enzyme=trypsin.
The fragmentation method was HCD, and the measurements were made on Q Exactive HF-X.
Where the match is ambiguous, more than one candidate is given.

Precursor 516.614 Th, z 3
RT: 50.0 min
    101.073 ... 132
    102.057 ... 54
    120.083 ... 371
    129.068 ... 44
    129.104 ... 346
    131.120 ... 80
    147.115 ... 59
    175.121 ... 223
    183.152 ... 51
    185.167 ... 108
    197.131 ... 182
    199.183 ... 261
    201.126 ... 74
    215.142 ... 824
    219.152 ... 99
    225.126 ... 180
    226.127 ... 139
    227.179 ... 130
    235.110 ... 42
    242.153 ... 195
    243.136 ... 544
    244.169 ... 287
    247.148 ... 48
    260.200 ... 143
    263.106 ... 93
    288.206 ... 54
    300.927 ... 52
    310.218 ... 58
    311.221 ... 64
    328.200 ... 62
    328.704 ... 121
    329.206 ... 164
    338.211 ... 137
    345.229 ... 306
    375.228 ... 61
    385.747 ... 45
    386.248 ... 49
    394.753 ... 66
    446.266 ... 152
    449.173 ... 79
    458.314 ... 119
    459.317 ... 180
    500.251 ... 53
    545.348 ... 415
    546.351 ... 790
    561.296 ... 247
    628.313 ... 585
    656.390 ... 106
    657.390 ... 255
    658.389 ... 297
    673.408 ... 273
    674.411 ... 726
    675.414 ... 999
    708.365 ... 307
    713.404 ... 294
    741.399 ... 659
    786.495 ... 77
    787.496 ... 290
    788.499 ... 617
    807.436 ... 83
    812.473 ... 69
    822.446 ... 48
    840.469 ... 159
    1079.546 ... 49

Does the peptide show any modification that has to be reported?
The answer is no.

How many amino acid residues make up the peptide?
Length: 14 residues.

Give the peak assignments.
* 260.20 = y2
* 375.23 = y3
* 446.27 = y4
* 561.30 = y5
* 708.37 = y6
* 807.44 = y7
* 500.25 = b4
* 628.31 = b6
* 741.40 = b7
* 840.47 = b8
* 713.40 = a7
* 812.47 = a8
* 242.15 = int. AGI
* 449.17 = int. FDAD
* 120.08 = imm F

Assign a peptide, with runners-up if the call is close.
  LRDDAGIVFDADKI [99%]

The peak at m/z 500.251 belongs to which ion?
The peak at m/z 500.251 is the ion b4, which here means the first 4 residues (LRDD), charge 1+.

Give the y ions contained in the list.
y2, y3, y4, y5, y6 and y7.

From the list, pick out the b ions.
b4, b6, b7 and b8.